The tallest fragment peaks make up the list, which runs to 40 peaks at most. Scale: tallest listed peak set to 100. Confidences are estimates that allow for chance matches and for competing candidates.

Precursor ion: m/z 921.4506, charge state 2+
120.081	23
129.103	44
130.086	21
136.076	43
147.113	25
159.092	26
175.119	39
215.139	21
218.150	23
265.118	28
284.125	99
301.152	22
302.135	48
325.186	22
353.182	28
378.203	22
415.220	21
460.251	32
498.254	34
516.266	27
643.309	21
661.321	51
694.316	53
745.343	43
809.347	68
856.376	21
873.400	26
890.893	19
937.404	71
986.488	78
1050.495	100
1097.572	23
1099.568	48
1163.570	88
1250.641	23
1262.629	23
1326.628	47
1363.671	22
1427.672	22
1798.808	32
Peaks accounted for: 147.113 [y(1) +K], 218.150 [y(2) +A], 460.251 [y(5) +GGQ], 694.316 [y(7) +SM[Oxidation]], 809.347 [y(8) +D], 937.404 [y(9) +Q], 1050.495 [y(10) +L], 1163.570 [y(11) +L], 1326.628 [y(12) +Y], 1427.672 [y(13) +T], 302.135 [b(3) +N[Deamidated]SV], 415.220 [b(4) +L], 516.266 [b(5) +T], 129.103 [y(1)-H2O], 130.086 [y(1)-NH3], 745.343 [y(8)-CH4SO], 873.400 [y(9)-CH4SO], 986.488 [y(10)-CH4SO], 1099.568 [y(11)-CH4SO], 1262.629 [y(12)-CH4SO], 284.125 [b(3)-H2O], 498.254 [b(5)-H2O], 661.321 [b(6)-H2O], 215.139 [internal-LT], 265.118 [internal-TY], 378.203 [internal-LTY], 136.076 [imm(Y)]
Match: N[Deamidated]SVLTYLLQDSM[Oxidation]GGQAK (0.98)
Modifications: deamidation on N1 and oxidation on M12
Chemical formula: C78H128N20O29S
Mass error: -0.6 ppm
Source protein: Kinesin-like protein (Tb10.61.1750, Q388B7)
Taxon: Trypanosoma brucei
Precursor neutral mass: 1840.887 Da
Order not shown by the fragments: N1-V3, S11-M12, G13-Q15

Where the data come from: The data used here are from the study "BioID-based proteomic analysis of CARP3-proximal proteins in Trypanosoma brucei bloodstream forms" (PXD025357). Sampled organism(s): Trypanosoma brucei. Sample conditions: material: cells; time: bloodstream form. Proteolysis was carried out with trypsin. MS/MS acquired on Q Exactive. Peaks come from MaxQuant's processed lists, in which most multiply charged fragments are given as 1+.